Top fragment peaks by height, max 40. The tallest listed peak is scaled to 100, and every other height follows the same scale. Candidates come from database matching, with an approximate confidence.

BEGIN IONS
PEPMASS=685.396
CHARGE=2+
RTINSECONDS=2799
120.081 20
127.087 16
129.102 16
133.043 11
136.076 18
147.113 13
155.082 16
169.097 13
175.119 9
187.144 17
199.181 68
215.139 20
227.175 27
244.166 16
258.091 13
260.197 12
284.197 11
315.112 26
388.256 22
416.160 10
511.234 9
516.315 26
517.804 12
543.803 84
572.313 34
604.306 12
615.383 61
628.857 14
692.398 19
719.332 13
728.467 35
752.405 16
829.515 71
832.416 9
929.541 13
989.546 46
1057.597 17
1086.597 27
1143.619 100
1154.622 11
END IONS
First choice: ILGPC(cam)TIVQGALK
Reliability: very high
Other contenders: none
Molecular formula: C61H108N16O17S | Matched intensity: 79% | Bond coverage: 11 of 12 | Source protein: Tyrosine aminotransferase (TAT, P17735) | Protein's organism: Homo sapiens | Observed mass: 1368.777 Da | Residues whose order the peaks leave open: G10-A11
Identified fragments:
- int GP-CO, 127.087
- y1-H2O, 129.102
- C(cam) immonium, 133.043
- y1, 147.113
- int GP, 155.082
- int TI-CO, 187.144
- a2, 199.181
- int TI, 215.139
- b2, 227.175
- int PC(cam), 258.091
- y2, 260.197
- b3, 284.197
- int GPC(cam), 315.112
- y4, 388.256
- int GPC(cam)T, 416.160
- y5, 516.315
- y10(2+), 543.803
- y11(2+), 572.313
- y6, 615.383
- y12(2+), 628.857
- y7, 728.467
- y8, 829.515
- y9, 989.546
- y10, 1086.597
- y11, 1143.619

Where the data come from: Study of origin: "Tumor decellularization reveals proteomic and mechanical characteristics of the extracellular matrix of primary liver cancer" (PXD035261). Organism of origin: Homo sapiens. The study characterizes the extracellular matrix of primary liver cancers (hepatocellular carcinoma and cholangiocarcinoma) by decellularizing tumor and adjacent liver tissue and profiling the matrix proteome, alongside mechanical testing. Tumor and adjacent non-tumor matrix scaffolds from patients were analyzed by label-free proteomics, some with repeat injections. The digest was prepared with trypsin. The spectra come from Orbitrap Fusion Lumos, and fragmentation was by HCD.